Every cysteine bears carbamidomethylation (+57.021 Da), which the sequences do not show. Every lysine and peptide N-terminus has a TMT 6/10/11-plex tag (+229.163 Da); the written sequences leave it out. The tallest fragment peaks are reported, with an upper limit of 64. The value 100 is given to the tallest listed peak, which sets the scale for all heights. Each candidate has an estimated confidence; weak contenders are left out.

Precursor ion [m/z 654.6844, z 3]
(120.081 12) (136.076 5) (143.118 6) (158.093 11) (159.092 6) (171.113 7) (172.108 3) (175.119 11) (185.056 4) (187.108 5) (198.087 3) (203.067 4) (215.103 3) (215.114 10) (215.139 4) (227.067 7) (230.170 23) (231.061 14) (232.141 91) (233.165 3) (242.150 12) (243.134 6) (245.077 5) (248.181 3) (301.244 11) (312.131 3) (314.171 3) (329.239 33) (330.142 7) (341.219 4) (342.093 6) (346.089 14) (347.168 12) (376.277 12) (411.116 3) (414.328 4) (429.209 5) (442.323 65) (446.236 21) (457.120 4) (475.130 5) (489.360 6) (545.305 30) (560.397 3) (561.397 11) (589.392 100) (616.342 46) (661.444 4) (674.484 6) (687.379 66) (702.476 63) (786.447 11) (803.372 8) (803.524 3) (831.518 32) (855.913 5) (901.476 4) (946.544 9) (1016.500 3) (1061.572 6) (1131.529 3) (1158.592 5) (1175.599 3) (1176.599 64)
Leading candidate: VIFLEDDDVAAVVDGR (prob. 99%)
Modified residues: only the fixed ones | Mass error: +0.3 ppm | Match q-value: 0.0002 | Taxon: Homo sapiens
Peaks accounted for: b3 at 589.392 | y2 at 232.141 | y7 at 687.379 | b2 at 442.323 | b8 at 1176.599 | b4 at 702.476 | y6 at 616.342 | b1 at 329.239 | b5 at 831.518 | y5 at 545.305 | cleaved tag at 230.170 | y4 at 446.236 | DD internal at 231.061 | DDD internal at 346.089 | y3 at 347.168 | imm(F) at 120.081 | VAA internal at 242.150 | a3 at 561.397 | a1 at 301.244 | y8 at 786.447 | y1-17 at 158.093 | y1 at 175.119 | y2-17 at 215.114 | b6 at 946.544 | VA internal at 171.113 | ED-18 internal at 227.067 | y3-17 at 330.142 | LE internal at 243.134 | b7 at 1061.572 | VA-28 internal at 143.118 | a4 at 674.484 | y4-17 at 429.209 | DV-28 internal at 187.108 | b8-18 at 1158.592 | EDDD internal at 475.130 | ED internal at 245.077 | y9 at 901.476 | a2 at 414.328 | LE-28 internal at 215.139 | DD-28 internal at 203.067 | VAAV internal at 341.219 | DV internal at 215.103 | y10 at 1016.500 | y11 at 1131.529 | a5 at 803.524 | VVD internal at 314.171

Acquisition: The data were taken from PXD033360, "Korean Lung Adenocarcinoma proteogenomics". The origin of the sample is Homo sapiens. The sample: material: lung tissue; clinical group: never-smoker lung adenocarcinoma without EGFR or ALK alteration; extract: tryptic peptides, high-pH reversed-phase fraction, global proteome; fraction: 10. Proteins were subjected to digestion with trypsin. Instrument used: Q Exactive. Fragmentation used: HCD.